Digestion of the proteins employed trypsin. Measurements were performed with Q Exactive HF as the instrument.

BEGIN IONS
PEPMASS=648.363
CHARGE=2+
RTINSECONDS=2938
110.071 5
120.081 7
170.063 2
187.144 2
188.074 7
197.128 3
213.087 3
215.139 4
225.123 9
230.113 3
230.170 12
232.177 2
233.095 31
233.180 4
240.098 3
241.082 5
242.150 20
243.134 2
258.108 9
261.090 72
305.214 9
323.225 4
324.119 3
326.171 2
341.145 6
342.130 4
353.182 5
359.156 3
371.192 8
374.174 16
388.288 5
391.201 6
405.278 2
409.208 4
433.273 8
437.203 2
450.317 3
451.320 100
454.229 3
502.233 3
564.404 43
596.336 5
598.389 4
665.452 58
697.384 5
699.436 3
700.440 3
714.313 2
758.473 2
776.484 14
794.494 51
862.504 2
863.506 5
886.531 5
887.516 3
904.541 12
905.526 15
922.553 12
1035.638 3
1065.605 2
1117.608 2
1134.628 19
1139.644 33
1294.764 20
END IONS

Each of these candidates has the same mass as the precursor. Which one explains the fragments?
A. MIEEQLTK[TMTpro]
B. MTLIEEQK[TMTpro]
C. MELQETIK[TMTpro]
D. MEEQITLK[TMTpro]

MELQETIK[TMTpro], choice C.

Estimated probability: 99%
Fragment annotation: y1 (451.320), b2 (261.090), y3 (665.452), y4 (794.494), y2 (564.404), a2 (233.095), int LQ (242.150), b3 (374.174), y5-NH3 (905.526), y4-H2O (776.484), y5 (922.553), y5-H2O (904.541), int QE (258.108), whole tag (305.214), int EL-H2O (225.123), int ELQ (371.192), int QET-H2O (341.145), int ELQ-H2O (353.182), int TI (215.139), int TI-H2O (197.128), b4 (502.233), int QET (359.156), int QE-CO (230.113), y6 (1035.638), int QE-H2O (240.098), int TI-CO (187.144), b6-H2O (714.313), int EL (243.134)